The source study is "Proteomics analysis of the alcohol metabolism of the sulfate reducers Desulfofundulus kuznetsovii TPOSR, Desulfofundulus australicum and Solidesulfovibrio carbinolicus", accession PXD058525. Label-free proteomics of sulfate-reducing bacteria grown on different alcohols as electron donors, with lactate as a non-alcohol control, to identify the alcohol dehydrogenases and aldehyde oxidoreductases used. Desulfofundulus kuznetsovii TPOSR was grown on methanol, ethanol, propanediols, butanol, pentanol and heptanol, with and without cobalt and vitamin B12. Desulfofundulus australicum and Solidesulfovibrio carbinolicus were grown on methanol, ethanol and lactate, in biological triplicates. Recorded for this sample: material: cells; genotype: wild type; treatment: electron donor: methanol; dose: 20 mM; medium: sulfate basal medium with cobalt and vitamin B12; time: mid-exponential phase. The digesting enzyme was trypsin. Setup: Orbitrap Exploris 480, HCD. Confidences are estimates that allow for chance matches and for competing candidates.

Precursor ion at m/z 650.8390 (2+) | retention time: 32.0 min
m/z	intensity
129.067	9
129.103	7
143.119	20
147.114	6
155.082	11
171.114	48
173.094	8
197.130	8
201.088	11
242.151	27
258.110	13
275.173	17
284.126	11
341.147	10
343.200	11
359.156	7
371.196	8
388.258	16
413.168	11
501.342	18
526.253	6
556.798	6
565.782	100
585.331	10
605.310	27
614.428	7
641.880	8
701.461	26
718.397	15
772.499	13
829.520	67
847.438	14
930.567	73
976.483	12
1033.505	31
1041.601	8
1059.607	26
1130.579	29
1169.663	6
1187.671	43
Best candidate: AVPGEELGELMR
Conf.: 99%
Alternatives: none close
Mods: none; Formula: C55H93N15O19S; Calculated mass: 1299.6493 Da; Cleavages seen: 6 of 11; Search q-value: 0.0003; From protein: Diguanylate cyclase (C3Y92_14090, A0A4P6HQU7); Location: 545-556; Observed mass: 1299.663 Da; Order taken from the database: A1-V2, G8-R12
Annotation: y5 at 605.31, y6 +L at 718.40, y7 +E at 847.44, y8 +E at 976.48, y9 +G at 1033.51, y10++ +P at 565.78, b2 +AV at 171.11, a2 at 143.12, int PGE at 284.13, int PGEE at 413.17, int PGEEL at 526.25
Apparently also in the isolation window: IGAETGASILLGAK [z=2] - y1 at 147.11, b3 at 242.15, y3 at 275.17, b4 at 371.20, y4 at 388.26, y5 at 501.34, y6 at 614.43, y7 at 701.46, y8 at 772.50, y9 at 829.52, y10 at 930.57, y11 at 1059.61, y13 at 1187.67